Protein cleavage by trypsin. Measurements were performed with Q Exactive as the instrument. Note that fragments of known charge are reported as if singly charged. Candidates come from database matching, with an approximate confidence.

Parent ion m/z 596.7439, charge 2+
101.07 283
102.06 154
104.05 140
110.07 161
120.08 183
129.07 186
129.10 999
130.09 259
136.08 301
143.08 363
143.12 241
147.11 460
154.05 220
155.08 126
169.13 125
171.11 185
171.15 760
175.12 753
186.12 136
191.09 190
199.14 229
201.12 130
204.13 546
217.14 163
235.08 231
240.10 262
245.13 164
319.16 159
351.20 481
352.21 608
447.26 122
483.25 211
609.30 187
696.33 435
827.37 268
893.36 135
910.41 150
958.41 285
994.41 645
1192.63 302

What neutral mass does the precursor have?
The m/z less the proton mass (1.00728), all multiplied by 2, is 1191.473 Da.

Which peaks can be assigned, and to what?
102.06 [immonium E], 104.05 [immonium M], 136.08 [immonium Y], 175.12 [y1], 235.08 [b2], 609.30 [y5], 696.33 [y6], 827.37 [y7], 958.41 [y8]

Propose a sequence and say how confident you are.
SM(+15.99)MMSYAAER
Certainty: near certain, 98%
Alternative assignments: none found

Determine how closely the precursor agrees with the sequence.
The m/z calculates to 596.7434, so the error is +0.8 ppm.

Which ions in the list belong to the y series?
y1, y5, y6, y7 and y8.